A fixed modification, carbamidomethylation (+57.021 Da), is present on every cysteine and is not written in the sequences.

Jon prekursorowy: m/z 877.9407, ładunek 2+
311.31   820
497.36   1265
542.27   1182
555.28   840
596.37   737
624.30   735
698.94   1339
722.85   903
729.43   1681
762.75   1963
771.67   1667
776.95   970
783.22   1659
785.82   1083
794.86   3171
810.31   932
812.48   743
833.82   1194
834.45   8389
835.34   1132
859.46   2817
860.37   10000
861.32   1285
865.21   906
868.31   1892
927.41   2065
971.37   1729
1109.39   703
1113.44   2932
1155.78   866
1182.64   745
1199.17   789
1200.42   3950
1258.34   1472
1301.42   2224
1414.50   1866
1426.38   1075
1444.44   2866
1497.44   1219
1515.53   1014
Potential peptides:
1. VLQLTSWDEDAWASK[Label:13C(6)]	99%
Monoisotopic mass: 1753.8618 Da; Share of listed intensity explained: 41%; Bonds covered: 10 of 14; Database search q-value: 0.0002; Taxon: Mus musculus; Neutral mass: 1753.867 Da
Fragment ions: 311.31 (y(3)); 497.36 (y(4)); 555.28 (b(5)); 624.30 (b(6)-H2O); 698.94 (y(12)-H2O^2+); 762.75 (y(13)-H2O^2+); 771.67 (y(13)^2+); 810.31 (b(7)-H2O); 812.48 (y(7)); 927.41 (y(8)); 1113.44 (y(9)); 1182.64 (y(10)-H2O); 1200.42 (y(10)); 1258.34 (b(11)); 1301.42 (y(11)); 1414.50 (y(12)); 1444.44 (b(12)); 1497.44 (b(13)-H2O); 1515.53 (b(13))

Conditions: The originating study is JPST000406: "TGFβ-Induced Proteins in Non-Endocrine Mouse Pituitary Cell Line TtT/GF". The sample originates from Mus musculus. Sample conditions: strain: TtT/GF; material: cultured cells; silac mix: vehicle (light) and SB431542 TGFβ receptor I inhibitor (heavy); fraction: fraction 2. Digested with trypsin. Data were collected on LTQ Orbitrap. Fragments were measured at unit resolution, so match them within 0.5 m/z.